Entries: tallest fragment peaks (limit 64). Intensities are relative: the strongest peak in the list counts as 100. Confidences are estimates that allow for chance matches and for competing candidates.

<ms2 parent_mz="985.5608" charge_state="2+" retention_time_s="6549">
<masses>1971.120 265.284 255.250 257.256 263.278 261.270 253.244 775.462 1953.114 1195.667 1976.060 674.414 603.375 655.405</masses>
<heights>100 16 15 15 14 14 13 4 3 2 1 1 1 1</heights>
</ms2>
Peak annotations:
  603.38 b3+
  655.41 y3+
  674.41 b4+
  775.46 b5+
  1195.67 y9+
Candidate: (tmtpro)-AQVATPGGDTIFGK(tmtpro) (probable, 90%)
Calculated monoisotopic mass: 1969.1130 Da; Error: -3.0 ppm; Intensity explained: 5%; Bond coverage: 4 of 13; From protein: Histidine triad nucleotide binding protein 1 (Hint1, A0A8C2N0K0); Protein positions: 8-21; Species: Cricetulus griseus; Precursor neutral mass: 1969.107 Da; Stretches of unproven order: A1-V3, P6-I11, F12-K14

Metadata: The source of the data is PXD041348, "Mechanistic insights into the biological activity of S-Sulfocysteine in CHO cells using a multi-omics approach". The sample was sourced from Cricetulus griseus. Proteins were subjected to digestion with trypsin. The measurements were made on timsTOF Pro.